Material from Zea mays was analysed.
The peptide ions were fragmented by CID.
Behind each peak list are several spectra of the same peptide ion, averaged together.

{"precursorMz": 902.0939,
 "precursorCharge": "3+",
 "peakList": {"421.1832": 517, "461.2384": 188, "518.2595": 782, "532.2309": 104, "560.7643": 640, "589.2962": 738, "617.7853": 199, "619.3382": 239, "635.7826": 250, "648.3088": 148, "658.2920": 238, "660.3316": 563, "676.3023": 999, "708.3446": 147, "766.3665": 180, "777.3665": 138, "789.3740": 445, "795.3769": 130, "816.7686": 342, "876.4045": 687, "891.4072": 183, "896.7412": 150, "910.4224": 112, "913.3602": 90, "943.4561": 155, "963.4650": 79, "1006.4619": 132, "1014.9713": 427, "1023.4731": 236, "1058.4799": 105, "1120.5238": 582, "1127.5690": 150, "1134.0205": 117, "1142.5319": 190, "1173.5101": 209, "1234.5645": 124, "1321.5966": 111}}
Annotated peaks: 461.2384 y5 | 518.2595 y6 | 589.2962 y7 | 660.3316 y8 | 789.3740 y9 | 876.4045 y10 | 1023.4731 y11 | 1120.5238 y12 | 560.7643 y12²⁺ | 1234.5645 y13 | 617.7853 y13²⁺ | 1321.5966 y14 | 766.3665 y16²⁺ | 1014.9713 y21²⁺ | 1142.5319 y24²⁺ | 421.1832 b3 | 676.3023 b6 | 943.4561 b9 | 1058.4799 b10 | 1173.5101 b11 | 1134.0205 y24-NH3²⁺ | 658.2920 b6-H2O | 648.3088 a6 | 532.2309 internal PFSEA
Peptide candidates:
1. FLC[Carbamidomethyl]PGTPGLDDPLSNPFSEAAGGSAAR: 99%
Mods: carbamidomethylation on C3
Elemental formula: C117H178N32O40S
Calculated mass: 2703.2599 Da
Matched intensity: 80%
Bond coverage: 15 of 26
Residues the ladder does not order: F1-C3, P4-T6, P7-L9, P12-L13, G23-R27